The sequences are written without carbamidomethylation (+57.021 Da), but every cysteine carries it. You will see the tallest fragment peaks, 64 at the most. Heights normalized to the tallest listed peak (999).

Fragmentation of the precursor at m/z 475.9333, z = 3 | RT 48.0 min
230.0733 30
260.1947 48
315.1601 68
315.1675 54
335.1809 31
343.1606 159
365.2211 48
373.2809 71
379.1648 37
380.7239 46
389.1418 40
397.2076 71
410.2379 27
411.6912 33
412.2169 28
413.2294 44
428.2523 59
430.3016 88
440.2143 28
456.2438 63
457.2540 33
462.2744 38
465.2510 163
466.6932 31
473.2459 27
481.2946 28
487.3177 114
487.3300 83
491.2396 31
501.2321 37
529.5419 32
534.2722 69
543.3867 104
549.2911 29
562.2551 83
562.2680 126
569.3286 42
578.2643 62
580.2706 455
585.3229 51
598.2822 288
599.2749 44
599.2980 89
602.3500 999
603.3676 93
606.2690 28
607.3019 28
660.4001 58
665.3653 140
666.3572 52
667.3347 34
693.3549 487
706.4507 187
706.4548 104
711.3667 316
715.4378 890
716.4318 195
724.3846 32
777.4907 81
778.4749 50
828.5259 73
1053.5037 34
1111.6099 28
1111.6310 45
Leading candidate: EGKPAN(deam)IIDNILK
Confidence: 99%
Modifications: deamidation on N6; Monoisotopic mass: 1424.7875 Da; Intensity explained: 62%; Cleavages seen: 8 of 12; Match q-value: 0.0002; Source protein: Elongation factor Ts (tsf, A0A3M7L7Q4); Residues: 215-227; Precursor neutral mass: 1424.778 Da; Residues whose order the peaks leave open: E1-K3, A5-N6, L12-K13
Peak identities: 260.1947 is y2 | 315.1675 is b3 | 343.1606 is internal IDN | 373.2809 is y3 | 397.2076 is internal PAN(deam)I | 412.2169 is b4 | 456.2438 is internal IIDN | 465.2510 is b5-H2O | 487.3300 is y4 | 580.2706 is b6-H2O | 585.3229 is y5-NH3 | 598.2822 is b6 | 602.3500 is y5 | 693.3549 is b7-H2O | 711.3667 is b7 | 715.4378 is y6 | 828.5259 is y7 | 1053.5037 is b10 | 1111.6310 is y10

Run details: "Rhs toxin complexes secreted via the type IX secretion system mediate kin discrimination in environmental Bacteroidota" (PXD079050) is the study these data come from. The specimen is from Chryseobacterium nematophagum. Sample details: material: culture supernatant (secreted proteins); genotype: wild type; time: overnight culture; extract: TCA precipitation. The peptides come from proteins digested with trypsin. Data were collected on timsTOF HT.